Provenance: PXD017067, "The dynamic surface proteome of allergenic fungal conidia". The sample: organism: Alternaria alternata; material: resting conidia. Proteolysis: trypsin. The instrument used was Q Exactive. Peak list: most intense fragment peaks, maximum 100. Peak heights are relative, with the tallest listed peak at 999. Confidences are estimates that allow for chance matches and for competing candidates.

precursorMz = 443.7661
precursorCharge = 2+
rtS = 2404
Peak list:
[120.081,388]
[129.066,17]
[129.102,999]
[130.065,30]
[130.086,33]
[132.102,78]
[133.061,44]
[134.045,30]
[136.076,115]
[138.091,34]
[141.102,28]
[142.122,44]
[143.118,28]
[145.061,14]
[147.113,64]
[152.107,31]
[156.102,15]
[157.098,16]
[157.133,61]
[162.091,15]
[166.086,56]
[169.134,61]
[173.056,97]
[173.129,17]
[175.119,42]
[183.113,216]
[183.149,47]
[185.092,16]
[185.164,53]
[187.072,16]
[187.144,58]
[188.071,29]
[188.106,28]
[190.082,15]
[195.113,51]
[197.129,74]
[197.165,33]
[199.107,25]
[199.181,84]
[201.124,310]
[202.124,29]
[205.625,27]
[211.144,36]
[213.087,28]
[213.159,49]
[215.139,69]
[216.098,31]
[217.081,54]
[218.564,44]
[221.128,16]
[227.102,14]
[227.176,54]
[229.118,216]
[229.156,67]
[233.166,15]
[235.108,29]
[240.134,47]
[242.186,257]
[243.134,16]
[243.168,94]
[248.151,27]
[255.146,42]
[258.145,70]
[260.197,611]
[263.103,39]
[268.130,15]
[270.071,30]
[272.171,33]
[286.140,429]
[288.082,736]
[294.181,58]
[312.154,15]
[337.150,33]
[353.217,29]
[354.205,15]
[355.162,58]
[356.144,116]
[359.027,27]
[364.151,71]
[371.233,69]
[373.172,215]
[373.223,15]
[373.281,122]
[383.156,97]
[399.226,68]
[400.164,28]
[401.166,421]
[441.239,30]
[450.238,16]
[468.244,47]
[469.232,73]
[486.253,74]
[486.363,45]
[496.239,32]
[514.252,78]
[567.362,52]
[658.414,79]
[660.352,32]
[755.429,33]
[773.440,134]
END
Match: DGDILLIK
P(correct): 0.99
Mods: none | Elemental formula: C40H71N9O13 | Theoretical neutral mass: 885.5171 Da | Error: +0.6 ppm | Matched intensity: 51% | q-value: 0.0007 | Source protein: Obg-like ATPase 1 (AFUA_1G09800, Q4WTC3) | Location: 381-388 | Specificity: one end was not made by the enzyme
Peak assignments:
y1-H2O+	129.102
b3+	288.082
y2+	260.197
internal-GDI	286.140
b4+	401.166
y2-H2O+	242.186
a4+	373.172
y3+	373.281
b2+	173.056
b4-H2O+	383.156
y2-NH3+	243.168
b5+	514.252
a5+	486.253
internal-GDIL	399.226
y1+	147.113
y4+	486.363
y1-NH3+	130.086
b5-H2O+	496.239
b3-H2O+	270.071
a2+	145.061